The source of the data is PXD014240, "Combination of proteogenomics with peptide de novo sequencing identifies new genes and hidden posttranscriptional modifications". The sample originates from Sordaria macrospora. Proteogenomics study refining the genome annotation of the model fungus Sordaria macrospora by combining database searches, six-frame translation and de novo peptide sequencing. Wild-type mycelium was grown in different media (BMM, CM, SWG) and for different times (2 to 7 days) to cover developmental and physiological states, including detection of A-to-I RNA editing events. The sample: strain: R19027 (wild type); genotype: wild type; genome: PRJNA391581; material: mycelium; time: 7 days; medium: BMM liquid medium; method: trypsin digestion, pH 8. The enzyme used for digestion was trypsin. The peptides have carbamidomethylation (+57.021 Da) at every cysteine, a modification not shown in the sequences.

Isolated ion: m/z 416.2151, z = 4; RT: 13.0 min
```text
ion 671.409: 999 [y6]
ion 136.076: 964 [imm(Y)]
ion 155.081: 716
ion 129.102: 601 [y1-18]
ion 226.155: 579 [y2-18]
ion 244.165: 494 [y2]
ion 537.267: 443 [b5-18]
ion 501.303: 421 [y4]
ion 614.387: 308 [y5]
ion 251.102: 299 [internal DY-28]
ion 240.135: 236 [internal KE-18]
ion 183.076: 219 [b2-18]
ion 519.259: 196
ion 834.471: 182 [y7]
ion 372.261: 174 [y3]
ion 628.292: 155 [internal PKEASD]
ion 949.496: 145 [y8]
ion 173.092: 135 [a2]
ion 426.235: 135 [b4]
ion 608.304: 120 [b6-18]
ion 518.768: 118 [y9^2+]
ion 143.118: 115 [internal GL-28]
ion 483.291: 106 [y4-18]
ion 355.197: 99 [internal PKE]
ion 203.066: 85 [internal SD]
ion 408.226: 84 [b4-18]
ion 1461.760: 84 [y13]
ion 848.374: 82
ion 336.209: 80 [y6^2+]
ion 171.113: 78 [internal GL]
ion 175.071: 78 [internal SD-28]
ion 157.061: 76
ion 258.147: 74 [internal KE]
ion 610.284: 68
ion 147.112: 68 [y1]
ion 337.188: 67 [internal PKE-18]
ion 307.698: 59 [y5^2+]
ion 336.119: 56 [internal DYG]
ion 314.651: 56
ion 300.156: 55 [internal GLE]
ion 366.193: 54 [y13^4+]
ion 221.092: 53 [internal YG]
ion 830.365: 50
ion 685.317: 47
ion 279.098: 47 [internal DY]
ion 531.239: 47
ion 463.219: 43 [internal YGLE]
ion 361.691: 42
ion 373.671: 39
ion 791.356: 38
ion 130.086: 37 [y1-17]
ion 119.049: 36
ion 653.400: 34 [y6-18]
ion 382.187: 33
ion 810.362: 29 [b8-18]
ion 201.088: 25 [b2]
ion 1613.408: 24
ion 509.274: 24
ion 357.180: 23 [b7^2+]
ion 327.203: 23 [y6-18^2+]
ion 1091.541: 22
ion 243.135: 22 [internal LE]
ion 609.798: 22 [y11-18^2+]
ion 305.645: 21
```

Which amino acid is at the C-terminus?
Residue: lysine (K).

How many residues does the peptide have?
The peptide is 15 residues long.

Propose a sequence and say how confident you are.
EAPKEASDYGLEKPK, secure, 99%